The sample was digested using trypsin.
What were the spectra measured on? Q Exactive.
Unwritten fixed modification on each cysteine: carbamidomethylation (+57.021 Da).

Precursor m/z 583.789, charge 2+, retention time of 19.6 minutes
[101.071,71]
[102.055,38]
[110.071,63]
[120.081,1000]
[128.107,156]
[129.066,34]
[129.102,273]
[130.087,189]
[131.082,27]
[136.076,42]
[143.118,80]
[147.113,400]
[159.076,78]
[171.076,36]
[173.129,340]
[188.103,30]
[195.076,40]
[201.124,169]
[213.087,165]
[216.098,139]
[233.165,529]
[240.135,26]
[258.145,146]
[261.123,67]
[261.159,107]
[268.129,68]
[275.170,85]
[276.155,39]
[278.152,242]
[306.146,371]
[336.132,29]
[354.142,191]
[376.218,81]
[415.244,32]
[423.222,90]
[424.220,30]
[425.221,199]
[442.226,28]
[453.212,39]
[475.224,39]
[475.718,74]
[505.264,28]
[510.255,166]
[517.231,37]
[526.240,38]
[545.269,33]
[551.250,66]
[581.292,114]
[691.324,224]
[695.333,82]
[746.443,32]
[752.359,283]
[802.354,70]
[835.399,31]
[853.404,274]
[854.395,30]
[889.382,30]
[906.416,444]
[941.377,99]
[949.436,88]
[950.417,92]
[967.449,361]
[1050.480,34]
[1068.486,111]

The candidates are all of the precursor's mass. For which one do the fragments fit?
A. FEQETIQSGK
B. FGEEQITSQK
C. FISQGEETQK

Option C: FISQGEETQK.

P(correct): 99%
Labelled peaks: Imm-Q (101.071), Imm-E (102.055), Imm-F (120.081), y(1)-H2O (129.102), y(1)-NH3 (130.087), y(1) (147.113), internal-IS-CO (173.129), internal-SQ-CO (188.103), internal-IS (201.124), internal-SQ (216.098), a(2) (233.165), y(2)-NH3 (258.145), b(2) (261.159), y(2) (275.170), y(3) (376.218), y(4) (505.264), y(9)²⁺ (510.255), y(6) (691.324), y(7)-NH3 (802.354), y(8)-NH3 (889.382), y(8) (906.416)